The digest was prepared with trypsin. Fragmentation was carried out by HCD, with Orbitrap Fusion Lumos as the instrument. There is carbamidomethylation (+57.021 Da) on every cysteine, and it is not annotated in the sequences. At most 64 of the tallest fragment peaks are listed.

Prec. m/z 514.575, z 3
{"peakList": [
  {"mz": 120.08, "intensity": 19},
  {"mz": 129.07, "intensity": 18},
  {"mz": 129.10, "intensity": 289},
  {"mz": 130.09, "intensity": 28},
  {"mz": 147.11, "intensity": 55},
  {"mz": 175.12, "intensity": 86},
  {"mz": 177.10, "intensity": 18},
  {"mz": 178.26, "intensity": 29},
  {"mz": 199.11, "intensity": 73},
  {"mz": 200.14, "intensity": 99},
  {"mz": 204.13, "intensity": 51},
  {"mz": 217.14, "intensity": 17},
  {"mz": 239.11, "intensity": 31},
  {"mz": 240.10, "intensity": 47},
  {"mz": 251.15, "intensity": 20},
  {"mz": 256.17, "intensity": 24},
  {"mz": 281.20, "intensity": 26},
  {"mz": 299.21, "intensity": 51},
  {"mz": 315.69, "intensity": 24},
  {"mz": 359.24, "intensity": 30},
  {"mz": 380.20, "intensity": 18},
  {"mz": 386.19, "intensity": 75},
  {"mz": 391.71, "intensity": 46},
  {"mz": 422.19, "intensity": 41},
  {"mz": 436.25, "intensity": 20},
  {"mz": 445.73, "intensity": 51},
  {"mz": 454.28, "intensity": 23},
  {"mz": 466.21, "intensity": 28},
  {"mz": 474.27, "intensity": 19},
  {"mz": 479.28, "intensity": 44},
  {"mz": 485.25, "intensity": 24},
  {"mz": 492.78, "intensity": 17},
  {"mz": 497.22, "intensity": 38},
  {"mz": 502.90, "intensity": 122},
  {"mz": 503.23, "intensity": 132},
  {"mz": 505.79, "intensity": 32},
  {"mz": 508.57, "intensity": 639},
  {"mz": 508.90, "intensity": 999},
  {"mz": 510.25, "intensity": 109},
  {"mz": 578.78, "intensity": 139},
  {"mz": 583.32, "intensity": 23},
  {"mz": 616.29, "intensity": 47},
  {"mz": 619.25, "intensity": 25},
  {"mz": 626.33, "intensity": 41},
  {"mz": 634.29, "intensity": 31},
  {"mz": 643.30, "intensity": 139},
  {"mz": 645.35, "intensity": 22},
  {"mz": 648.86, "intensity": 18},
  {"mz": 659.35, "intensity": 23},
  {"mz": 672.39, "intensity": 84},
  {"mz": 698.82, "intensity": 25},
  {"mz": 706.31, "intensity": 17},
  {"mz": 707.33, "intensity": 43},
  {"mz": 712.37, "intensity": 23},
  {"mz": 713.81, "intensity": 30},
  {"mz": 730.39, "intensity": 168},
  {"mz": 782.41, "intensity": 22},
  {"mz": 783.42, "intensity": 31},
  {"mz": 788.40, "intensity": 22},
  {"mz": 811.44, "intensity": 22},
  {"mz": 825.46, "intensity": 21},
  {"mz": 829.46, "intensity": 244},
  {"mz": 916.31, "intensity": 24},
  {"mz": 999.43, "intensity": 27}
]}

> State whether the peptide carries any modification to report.
Modifications to report: none.

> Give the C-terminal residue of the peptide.
It is arginine (R).

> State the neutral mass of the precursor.
Using (m/z − 1.00728) × 3, the mass is 1540.703 Da.

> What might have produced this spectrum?
* QQEHEMERDAIR (firm, 99%)

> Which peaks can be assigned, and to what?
{"175.12": "y1", "239.11": "b2-H2O", "240.10": "b2-NH3", "315.69": "y5(2+)", "359.24": "y3", "380.20": "y6(2+)", "386.19": "y9(3+)", "445.73": "y7(2+)", "474.27": "y4", "508.57": "p-H2O(3+)", "508.90": "p-NH3(3+)", "510.25": "y8(2+)", "578.78": "y9(2+)", "619.25": "b10-NH3(2+)", "634.29": "y10-H2O(2+)", "643.30": "y10(2+)", "698.82": "y11-NH3(2+)", "707.33": "y11(2+)"}